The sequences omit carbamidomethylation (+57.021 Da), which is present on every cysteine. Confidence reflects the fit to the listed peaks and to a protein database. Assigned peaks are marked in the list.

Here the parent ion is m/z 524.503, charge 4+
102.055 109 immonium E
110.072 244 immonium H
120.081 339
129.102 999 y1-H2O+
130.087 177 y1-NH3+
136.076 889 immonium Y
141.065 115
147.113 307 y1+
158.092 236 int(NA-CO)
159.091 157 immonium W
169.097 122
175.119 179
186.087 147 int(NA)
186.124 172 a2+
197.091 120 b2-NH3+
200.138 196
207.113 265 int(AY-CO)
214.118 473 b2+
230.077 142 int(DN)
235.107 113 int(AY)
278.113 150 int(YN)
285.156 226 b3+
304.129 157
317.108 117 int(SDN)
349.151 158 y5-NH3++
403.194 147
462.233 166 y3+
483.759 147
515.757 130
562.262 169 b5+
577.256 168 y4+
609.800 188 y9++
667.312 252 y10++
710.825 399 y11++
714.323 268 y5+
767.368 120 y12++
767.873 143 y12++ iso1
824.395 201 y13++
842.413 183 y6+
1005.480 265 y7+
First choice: VNAYNLSDNVYKHDWEK (0.99)
Modifications: none | Molecular formula: C94H135N25O30 | Bonds covered: 13 of 16 | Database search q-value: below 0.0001 | Protein: Nebulin (Neb, A0A571BF58) | Observed mass: 2093.983 Da | Residues the ladder does not order: V1-N2, N9-V10, W15-E16

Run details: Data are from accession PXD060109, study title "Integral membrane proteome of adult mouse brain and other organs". Sample species: Mus musculus. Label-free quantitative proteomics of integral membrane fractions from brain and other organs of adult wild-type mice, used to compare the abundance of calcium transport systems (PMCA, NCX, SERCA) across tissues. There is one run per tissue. Sample conditions: genotype: wild type; material: skeletal muscle; extract: integral membrane fraction (carbonate-extracted); time: adult. For digestion, trypsin was used.